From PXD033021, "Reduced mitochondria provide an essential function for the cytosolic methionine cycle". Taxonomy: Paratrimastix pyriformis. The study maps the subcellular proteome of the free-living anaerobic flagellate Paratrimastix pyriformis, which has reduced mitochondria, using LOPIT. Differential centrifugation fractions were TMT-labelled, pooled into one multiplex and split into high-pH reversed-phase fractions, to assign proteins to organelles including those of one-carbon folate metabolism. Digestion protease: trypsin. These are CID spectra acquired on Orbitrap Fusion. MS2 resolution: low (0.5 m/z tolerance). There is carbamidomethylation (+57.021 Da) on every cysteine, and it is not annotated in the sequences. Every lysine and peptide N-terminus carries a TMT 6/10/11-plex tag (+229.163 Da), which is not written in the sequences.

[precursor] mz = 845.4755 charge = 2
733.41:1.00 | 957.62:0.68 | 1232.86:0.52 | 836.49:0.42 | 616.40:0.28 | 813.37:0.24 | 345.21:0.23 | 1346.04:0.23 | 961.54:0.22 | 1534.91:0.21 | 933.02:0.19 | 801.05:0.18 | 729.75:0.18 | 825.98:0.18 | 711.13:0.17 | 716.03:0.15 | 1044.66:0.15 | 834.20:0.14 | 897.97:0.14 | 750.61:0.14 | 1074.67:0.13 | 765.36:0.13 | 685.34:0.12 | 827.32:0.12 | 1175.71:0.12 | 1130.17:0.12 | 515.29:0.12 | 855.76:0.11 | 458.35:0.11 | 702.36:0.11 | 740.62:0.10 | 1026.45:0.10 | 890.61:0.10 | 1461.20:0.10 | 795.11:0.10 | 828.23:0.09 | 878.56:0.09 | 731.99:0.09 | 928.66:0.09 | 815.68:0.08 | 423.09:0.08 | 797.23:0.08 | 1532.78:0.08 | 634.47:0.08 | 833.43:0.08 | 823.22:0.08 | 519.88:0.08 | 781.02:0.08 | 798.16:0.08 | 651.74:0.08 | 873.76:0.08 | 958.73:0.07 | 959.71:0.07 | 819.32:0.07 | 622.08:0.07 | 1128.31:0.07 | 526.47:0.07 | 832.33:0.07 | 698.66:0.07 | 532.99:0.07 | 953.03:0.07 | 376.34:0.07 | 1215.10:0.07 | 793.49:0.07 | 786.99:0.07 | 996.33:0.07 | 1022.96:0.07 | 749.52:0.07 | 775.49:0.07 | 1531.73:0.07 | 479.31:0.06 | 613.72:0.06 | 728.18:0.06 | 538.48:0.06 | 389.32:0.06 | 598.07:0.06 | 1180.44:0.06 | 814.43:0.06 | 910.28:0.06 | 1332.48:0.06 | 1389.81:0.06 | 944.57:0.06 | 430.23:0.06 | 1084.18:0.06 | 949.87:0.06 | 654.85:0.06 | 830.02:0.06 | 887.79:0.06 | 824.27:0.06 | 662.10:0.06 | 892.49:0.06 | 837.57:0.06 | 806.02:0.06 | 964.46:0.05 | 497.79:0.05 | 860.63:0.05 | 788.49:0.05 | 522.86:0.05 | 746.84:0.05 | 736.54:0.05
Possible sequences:
1) DLGTLLDSMGVALR | very strong, 99%
PTMs: only the fixed ones; Monoisotopic mass: 1688.9334 Da; Precursor error: +1.8 ppm; Intensity explained: 35%; From protein: cysteine desulfurase (PAPYR_904, A0ABQ8UT33); Position in protein: 953-966; Species: Paratrimastix pyriformis; Specificity: one end was not made by the enzyme
Ions assigned: 733.41 is y7; 961.54 is y9; 1074.67 is y10; 1232.86 is y12; 345.21 is b1; 616.40 is b4; 957.62 is b7; 1044.66 is b8; 944.57 is y9-NH3; 458.35 is b2 or y4; 515.29 is b3 or y5; 1175.71 is y11 or b9; 836.49 is precursor-H2O++; 958.73 is b7 isotope